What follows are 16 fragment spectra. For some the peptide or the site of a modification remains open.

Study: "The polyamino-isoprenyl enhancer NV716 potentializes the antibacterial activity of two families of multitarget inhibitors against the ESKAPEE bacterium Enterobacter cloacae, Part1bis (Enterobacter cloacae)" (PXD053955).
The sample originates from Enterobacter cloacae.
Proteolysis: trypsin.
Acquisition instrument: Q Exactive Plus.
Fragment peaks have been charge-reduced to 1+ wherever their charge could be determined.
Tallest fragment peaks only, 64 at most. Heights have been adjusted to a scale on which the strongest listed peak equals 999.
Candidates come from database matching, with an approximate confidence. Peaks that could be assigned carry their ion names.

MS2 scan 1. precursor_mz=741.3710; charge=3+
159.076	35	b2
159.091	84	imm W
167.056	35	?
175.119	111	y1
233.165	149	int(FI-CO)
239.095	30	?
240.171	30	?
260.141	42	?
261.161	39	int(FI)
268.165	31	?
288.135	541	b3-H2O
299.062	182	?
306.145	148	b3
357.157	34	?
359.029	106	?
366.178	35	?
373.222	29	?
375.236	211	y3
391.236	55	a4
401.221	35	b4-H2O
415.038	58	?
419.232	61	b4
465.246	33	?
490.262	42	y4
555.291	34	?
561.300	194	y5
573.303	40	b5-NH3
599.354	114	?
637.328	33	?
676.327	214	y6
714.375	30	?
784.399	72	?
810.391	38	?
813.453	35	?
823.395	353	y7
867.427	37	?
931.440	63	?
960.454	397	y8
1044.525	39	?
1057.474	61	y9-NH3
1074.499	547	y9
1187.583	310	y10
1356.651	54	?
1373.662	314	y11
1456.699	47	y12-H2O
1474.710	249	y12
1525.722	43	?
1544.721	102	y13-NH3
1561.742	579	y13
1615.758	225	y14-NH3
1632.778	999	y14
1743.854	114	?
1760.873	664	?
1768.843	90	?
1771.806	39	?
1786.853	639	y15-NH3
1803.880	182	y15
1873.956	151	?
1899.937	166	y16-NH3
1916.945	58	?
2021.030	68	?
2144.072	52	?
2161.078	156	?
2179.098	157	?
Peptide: GTFIK(carb)ASTWLNHFDADSLR - very likely, 90%
Modifications: carbamylation on K5; Precursor mass error: -0.2 ppm; Bonds covered: 16 of 18; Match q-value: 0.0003; Observed mass: 2221.091 Da

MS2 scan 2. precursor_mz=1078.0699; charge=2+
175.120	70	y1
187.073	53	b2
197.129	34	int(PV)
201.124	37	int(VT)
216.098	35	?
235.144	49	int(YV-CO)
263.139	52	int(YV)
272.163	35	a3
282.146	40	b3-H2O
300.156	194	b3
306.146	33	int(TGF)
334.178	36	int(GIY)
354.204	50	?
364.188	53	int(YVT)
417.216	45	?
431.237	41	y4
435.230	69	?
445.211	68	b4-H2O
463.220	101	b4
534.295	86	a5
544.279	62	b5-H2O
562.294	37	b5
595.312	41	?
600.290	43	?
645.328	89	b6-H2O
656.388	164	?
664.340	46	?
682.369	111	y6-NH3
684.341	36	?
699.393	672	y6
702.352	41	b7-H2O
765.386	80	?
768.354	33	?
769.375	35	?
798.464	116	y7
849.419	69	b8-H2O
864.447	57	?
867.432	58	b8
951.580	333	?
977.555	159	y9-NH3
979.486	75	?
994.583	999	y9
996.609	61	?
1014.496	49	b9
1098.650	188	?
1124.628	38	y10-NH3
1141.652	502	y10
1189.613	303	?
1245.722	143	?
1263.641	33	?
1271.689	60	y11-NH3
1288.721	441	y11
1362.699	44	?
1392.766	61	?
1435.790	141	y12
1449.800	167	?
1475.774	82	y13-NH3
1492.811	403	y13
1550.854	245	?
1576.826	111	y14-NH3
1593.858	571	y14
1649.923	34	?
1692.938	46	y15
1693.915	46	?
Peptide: EGIYVTGFFFPVVPK(carb)GQAR - very likely, 90%
Modifications: carbamylation on K15; Precursor mass error: -0.4 ppm; Bonds covered: 13 of 18; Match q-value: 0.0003; Observed mass: 2154.125 Da

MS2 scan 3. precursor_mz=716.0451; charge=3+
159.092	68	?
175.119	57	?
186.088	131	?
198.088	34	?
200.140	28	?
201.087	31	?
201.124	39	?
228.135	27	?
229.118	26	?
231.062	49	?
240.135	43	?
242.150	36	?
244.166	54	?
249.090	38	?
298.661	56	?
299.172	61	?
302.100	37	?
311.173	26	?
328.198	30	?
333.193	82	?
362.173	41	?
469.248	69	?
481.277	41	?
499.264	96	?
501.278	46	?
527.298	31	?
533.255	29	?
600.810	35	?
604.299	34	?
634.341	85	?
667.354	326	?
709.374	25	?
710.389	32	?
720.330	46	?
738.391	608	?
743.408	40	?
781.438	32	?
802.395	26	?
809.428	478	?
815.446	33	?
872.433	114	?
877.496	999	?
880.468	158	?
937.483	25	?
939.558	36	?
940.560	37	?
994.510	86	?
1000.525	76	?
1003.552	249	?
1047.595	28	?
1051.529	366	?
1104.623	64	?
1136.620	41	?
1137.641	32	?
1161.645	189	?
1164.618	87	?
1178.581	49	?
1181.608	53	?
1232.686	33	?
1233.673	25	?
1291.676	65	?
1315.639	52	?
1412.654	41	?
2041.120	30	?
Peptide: none found
Observed mass: 2145.113 Da

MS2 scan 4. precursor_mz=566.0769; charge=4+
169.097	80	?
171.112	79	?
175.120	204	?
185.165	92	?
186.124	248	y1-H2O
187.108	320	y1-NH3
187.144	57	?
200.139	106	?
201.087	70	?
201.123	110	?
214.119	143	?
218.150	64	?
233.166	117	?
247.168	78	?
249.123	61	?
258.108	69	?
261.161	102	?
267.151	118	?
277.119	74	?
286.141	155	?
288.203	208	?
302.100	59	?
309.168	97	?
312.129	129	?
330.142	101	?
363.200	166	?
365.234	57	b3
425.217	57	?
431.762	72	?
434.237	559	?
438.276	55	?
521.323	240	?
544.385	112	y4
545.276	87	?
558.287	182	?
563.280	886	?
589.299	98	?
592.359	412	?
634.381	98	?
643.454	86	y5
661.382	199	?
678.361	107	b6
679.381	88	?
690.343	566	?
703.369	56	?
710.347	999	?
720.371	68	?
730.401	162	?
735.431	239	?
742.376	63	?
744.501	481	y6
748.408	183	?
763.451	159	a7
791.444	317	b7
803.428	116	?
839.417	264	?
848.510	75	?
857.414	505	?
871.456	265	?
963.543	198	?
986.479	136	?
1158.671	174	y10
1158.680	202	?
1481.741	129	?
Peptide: VKHPSEIVNVGDEITVKVLK(cam) - long shot, 20%; VKHPSEIVNVGDEITVK(cam)VLK - long shot, 20%
Observed mass: 2260.278 Da

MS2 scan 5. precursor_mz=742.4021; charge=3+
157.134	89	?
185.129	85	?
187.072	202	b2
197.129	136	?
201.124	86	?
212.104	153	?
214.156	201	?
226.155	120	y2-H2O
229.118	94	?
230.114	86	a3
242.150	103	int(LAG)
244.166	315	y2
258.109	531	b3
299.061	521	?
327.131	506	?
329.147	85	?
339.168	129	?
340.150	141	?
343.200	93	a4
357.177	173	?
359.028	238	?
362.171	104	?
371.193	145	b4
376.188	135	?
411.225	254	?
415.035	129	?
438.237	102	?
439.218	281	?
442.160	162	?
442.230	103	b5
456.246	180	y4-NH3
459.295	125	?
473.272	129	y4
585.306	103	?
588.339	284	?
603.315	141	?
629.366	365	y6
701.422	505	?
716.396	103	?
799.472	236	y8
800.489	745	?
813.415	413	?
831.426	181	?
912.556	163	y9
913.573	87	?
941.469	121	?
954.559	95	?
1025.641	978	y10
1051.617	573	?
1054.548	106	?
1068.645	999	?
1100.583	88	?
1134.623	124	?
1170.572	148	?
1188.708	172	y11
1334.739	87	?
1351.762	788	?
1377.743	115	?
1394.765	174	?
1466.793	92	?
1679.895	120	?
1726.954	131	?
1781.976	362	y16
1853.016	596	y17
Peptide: ADALAGWVNHYLLGLGVTQPK as its M+2 isotope - very likely, 95%
Modifications: none; Bonds covered: 11 of 20; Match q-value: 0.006; Observed mass: 2224.184 Da (M+2 peak)

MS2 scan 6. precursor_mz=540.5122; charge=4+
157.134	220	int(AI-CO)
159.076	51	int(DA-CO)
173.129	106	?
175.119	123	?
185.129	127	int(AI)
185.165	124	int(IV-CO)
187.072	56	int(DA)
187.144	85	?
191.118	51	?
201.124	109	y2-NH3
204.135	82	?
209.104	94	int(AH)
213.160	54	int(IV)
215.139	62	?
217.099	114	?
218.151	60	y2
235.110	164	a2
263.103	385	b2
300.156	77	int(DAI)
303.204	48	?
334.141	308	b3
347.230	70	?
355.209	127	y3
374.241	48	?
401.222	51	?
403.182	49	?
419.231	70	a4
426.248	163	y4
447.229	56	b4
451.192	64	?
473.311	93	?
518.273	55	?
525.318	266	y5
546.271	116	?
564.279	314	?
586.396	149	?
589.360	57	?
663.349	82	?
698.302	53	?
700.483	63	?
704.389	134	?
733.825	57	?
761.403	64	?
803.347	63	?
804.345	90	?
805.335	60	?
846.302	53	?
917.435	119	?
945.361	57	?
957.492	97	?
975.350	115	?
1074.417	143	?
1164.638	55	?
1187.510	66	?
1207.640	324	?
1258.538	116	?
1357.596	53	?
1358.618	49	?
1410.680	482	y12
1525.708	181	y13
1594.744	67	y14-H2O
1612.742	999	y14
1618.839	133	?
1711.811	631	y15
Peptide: FDAIVSDC(cam)RPDDEIVAHAK as its M+1 isotope - near certain, 99%
Modifications: carbamidomethylation on C8; Bonds covered: 10 of 18; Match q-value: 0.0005; Observed mass: 2158.020 Da (M+1 peak)

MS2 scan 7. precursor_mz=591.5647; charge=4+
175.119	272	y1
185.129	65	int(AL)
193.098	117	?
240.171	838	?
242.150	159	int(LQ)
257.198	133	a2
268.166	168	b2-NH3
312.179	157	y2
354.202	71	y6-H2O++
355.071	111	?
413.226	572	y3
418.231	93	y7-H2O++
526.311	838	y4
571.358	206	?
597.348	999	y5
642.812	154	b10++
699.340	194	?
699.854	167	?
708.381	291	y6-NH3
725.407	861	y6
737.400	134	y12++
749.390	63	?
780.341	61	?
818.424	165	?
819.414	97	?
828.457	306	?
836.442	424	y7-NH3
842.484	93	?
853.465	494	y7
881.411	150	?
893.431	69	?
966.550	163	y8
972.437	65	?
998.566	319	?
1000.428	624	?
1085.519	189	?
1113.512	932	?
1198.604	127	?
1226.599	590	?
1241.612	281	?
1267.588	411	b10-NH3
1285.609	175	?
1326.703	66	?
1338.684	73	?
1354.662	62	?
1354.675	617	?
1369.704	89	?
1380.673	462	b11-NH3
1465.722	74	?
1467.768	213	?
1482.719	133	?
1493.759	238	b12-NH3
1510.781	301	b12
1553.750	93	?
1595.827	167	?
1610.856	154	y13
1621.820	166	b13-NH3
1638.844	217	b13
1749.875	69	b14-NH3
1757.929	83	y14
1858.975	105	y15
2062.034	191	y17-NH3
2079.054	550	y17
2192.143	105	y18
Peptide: K(carb)LGYTFHHQELLQQALTHR - toss-up, 60%; (carb)-KLGYTFHHQELLQQALTHR - long shot, 25%
Protein match: Ribonuclease 3 (rnc, A0A6S5JP44); Observed mass: 2362.230 Da

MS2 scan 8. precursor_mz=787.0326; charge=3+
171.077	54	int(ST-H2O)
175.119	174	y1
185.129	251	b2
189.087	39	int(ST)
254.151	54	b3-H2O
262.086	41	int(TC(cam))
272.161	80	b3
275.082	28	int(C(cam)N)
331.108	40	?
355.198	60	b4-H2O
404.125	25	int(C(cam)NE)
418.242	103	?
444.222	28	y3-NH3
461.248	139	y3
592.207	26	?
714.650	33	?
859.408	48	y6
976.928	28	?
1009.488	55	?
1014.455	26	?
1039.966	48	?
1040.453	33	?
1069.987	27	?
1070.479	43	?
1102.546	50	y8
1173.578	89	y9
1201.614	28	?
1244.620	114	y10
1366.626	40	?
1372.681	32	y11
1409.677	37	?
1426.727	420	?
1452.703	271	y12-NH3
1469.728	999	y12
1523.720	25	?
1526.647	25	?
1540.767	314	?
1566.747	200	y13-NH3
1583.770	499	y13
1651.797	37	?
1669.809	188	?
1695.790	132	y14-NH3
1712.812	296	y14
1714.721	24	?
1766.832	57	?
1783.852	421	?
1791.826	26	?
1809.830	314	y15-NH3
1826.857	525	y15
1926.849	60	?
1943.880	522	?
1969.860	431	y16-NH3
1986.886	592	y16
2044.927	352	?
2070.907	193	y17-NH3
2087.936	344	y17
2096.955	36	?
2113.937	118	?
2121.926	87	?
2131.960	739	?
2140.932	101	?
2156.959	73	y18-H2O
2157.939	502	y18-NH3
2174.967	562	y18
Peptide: ALSTC(cam)NENPQAASRPWDK(carb)DR - toss-up, 50%
Observed mass: 2358.076 Da

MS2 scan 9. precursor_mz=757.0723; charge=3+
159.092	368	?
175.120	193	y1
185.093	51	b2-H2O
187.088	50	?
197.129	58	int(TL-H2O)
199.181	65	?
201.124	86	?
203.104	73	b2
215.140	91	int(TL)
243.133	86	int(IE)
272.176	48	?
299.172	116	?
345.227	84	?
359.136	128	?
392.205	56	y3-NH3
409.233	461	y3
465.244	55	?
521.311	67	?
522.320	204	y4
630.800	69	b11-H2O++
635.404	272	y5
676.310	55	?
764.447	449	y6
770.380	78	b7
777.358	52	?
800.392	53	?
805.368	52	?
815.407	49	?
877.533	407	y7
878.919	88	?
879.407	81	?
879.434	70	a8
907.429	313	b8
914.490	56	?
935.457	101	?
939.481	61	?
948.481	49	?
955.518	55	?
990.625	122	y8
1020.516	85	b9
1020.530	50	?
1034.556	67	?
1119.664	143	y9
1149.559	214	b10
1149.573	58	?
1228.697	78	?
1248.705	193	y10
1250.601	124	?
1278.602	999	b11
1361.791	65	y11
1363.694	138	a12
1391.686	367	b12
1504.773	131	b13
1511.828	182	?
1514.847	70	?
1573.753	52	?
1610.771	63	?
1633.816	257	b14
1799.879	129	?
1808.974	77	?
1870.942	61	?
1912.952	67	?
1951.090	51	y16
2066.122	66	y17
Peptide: TTDTHTLHIEEILELLPHR as its M+1 isotope - near certain, 99%
Modifications: none; Bonds covered: 13 of 18; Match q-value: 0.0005; Protein match: 3-hydroxyacyl-[acyl-carrier-protein] dehydratase FabZ (fabZ, A0A4Q4ABX1); Observed mass: 2268.195 Da (M+1 peak)

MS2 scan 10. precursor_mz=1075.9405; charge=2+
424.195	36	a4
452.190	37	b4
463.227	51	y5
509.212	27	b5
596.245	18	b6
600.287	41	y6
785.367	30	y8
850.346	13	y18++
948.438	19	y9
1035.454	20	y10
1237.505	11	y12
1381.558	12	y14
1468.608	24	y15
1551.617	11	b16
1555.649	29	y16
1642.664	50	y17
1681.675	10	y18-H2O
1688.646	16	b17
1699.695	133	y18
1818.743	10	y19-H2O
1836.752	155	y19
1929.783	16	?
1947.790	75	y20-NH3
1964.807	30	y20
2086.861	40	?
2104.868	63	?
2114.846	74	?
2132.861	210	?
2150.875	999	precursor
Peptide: GEQHGSSSGSS(fo)SSYGQHGSGSR - toss-up, 40%; GEQHGSSSGSSS(fo)SYGQHGSGSR - toss-up, 40%; GEQHGSSSGS(fo)SSSYGQHGSGSR - long shot, 5%
Protein match: Hornerin (HRNR, Q86YZ3); Observed mass: 2149.866 Da

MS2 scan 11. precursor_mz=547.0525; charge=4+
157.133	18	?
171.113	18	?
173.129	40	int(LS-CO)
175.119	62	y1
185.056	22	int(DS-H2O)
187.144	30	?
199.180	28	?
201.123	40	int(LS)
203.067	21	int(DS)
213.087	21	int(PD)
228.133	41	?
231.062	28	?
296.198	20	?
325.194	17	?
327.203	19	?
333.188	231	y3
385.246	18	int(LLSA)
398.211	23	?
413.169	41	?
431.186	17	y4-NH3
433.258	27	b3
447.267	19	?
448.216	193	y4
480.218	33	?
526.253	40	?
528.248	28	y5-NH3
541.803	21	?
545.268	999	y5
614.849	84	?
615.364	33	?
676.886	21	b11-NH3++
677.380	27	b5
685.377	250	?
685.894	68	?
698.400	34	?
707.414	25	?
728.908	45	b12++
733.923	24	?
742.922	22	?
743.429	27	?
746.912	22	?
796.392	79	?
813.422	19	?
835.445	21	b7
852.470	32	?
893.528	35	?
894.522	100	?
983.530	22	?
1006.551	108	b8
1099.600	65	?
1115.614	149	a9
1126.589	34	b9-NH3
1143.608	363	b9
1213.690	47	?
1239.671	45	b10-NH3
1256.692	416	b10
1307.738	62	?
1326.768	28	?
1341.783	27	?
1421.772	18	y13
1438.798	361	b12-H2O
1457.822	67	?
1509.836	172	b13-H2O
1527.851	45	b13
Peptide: LYRPFSAK(carb)HLLSALPDSAR - very likely, 85%
Modifications: carbamylation on K8; Precursor mass error: +0.2 ppm; Bonds covered: 13 of 18; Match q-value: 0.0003; Protein match: Pyruvate-flavodoxin oxidoreductase (nifJ, A0A7H8UJY2); Observed mass: 2184.181 Da

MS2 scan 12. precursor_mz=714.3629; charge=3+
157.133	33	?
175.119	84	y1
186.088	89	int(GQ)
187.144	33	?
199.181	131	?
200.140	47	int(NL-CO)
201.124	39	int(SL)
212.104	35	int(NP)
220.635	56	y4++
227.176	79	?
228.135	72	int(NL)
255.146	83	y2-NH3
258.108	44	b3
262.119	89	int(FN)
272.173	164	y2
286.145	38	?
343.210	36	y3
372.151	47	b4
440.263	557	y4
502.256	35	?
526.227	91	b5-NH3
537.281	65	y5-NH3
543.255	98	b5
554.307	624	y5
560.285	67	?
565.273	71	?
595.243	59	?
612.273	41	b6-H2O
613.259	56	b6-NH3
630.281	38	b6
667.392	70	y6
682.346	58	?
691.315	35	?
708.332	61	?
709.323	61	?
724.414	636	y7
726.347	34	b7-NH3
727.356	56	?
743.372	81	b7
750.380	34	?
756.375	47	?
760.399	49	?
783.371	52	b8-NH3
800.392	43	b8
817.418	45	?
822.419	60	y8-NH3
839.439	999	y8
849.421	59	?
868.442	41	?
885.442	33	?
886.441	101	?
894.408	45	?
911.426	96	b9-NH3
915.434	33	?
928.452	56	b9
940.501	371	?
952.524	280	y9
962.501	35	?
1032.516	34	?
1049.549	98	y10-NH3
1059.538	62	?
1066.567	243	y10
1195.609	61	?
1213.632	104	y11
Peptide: AADNK(carb)SLGQFNLDGINPAPR - very likely, 90%
Modifications: carbamylation on K5; Precursor mass error: +0.3 ppm; Bonds covered: 17 of 19; Protein match: Chaperone protein DnaK (dnaK, A0A156Q0I9); Observed mass: 2140.067 Da

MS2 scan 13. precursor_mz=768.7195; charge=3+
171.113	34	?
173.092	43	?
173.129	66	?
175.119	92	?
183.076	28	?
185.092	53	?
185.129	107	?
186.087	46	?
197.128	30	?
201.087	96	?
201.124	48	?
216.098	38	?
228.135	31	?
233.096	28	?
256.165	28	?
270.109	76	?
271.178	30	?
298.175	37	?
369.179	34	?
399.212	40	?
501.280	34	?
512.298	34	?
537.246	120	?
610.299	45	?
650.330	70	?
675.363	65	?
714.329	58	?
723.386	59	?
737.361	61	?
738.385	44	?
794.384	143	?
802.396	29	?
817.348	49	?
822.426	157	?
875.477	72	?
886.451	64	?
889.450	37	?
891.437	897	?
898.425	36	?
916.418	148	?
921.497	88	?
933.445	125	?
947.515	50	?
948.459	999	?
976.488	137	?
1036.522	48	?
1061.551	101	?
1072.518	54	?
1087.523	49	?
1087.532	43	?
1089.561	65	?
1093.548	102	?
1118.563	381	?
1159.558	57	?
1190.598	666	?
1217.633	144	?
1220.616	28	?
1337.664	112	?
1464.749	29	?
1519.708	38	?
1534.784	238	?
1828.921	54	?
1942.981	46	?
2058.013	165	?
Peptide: none found
Observed mass: 2303.137 Da

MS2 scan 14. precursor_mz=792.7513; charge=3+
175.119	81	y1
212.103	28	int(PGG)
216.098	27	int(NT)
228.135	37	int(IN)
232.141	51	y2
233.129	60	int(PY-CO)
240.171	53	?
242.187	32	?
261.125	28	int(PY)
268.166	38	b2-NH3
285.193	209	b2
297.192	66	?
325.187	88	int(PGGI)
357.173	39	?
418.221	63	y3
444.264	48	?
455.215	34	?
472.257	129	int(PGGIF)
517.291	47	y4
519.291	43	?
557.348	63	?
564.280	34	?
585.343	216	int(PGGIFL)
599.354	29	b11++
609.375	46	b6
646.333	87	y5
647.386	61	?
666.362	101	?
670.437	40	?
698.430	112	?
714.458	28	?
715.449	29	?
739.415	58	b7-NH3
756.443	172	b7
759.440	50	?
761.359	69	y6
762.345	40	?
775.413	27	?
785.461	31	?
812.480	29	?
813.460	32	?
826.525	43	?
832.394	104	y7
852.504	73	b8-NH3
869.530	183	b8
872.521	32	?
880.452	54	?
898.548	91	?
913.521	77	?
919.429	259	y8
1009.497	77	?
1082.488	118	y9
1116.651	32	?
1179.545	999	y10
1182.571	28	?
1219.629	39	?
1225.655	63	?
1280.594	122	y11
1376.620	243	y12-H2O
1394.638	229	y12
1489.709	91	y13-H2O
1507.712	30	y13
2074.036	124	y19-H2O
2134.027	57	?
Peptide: LK(carb)PGGIFLINTPYSADEVWGR - toss-up, 60%; (carb)-LKPGGIFLINTPYSADEVWGR - long shot, 25%
Protein match: Pyruvate-flavodoxin oxidoreductase (nifJ, A0A7H8UJY2); Observed mass: 2375.232 Da

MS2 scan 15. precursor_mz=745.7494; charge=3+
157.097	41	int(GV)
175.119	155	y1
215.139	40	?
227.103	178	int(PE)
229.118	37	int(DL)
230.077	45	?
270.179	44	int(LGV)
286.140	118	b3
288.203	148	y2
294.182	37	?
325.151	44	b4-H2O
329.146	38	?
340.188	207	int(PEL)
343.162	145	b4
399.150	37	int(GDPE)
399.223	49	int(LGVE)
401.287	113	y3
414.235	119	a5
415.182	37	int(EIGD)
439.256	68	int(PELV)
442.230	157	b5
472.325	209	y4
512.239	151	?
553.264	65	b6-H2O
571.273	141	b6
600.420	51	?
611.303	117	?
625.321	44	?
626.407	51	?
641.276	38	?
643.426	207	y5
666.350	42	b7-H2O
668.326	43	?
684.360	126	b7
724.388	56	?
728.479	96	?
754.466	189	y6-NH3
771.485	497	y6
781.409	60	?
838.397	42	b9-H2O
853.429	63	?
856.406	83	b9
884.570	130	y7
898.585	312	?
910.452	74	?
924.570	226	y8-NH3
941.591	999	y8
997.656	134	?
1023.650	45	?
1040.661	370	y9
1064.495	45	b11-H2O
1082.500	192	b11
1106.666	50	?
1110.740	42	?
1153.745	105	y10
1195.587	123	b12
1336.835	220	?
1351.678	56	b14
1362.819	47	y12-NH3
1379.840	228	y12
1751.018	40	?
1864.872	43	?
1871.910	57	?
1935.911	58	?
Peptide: GDLGVEIGDPELVGIQK(carb)ALIR - very likely, 90%
Modifications: carbamylation on K17; Precursor mass error: -0.3 ppm; Bonds covered: 16 of 20; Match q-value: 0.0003; Observed mass: 2234.226 Da

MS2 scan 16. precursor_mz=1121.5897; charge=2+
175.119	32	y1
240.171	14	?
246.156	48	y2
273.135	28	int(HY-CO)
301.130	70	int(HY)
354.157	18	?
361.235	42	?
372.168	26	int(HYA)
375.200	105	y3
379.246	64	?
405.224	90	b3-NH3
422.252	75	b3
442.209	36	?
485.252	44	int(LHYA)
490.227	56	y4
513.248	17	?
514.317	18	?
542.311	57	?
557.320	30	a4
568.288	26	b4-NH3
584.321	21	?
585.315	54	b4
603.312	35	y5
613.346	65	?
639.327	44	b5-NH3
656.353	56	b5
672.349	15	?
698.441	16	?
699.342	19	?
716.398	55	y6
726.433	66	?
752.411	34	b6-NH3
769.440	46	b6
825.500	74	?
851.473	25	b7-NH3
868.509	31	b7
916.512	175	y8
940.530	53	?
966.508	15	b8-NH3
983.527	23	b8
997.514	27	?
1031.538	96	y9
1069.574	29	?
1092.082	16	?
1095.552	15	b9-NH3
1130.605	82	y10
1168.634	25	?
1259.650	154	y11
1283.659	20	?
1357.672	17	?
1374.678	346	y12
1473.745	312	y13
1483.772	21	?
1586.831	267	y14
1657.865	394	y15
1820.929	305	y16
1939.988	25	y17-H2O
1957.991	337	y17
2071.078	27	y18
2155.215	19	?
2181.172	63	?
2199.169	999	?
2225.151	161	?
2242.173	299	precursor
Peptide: (carb)-KLHYALVDEVDSILIDEAR - very likely, 85%; K(carb)LHYALVDEVDSILIDEAR - long shot, 5%
Modifications: carbamylation on the N-terminus; Precursor mass error: +0.3 ppm; Bonds covered: 17 of 18; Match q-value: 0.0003; Observed mass: 2241.165 Da